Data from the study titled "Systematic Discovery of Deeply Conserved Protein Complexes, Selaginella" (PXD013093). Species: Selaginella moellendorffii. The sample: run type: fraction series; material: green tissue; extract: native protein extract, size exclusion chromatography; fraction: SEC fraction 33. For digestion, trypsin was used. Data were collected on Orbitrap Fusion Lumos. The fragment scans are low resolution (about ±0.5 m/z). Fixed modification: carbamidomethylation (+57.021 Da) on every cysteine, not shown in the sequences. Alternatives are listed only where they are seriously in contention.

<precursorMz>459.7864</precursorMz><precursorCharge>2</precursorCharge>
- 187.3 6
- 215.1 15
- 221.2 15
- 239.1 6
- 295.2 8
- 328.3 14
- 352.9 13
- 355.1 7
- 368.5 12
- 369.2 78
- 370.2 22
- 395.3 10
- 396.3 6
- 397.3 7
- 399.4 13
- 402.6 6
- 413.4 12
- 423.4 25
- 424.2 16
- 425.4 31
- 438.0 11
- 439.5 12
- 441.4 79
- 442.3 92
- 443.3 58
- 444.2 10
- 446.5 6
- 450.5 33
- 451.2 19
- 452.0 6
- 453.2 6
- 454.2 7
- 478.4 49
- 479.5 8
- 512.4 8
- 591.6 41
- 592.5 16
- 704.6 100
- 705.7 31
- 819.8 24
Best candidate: VDLIAFLK [probable]; else ITLLAM[Oxidation]LK [outside chance]
Formula: C45H75N9O11
Calculated monoisotopic mass: 917.5586 Da
Error: -0.4 ppm
Explained intensity: 49%
From protein: Cytochrome c domain-containing protein (SELMODRAFT_130669, D8T2Y2)
Location: 104-111
Order taken from the database: F6-K8
Assigned peaks (first sequence):
m/z 478.4: y4
m/z 591.6: y5
m/z 704.6: y6
m/z 352.9: y6^2
m/z 819.8: y7
m/z 215.1: b2
m/z 328.3: b3
m/z 441.4: b4
m/z 512.4: b5
m/z 423.4: b4-H2O
m/z 187.3: a2
m/z 413.4: a4
m/z 451.2: precursor-H2O^2
m/z 479.5: y4 isotope
m/z 592.5: y5 isotope
m/z 705.7: y6 isotope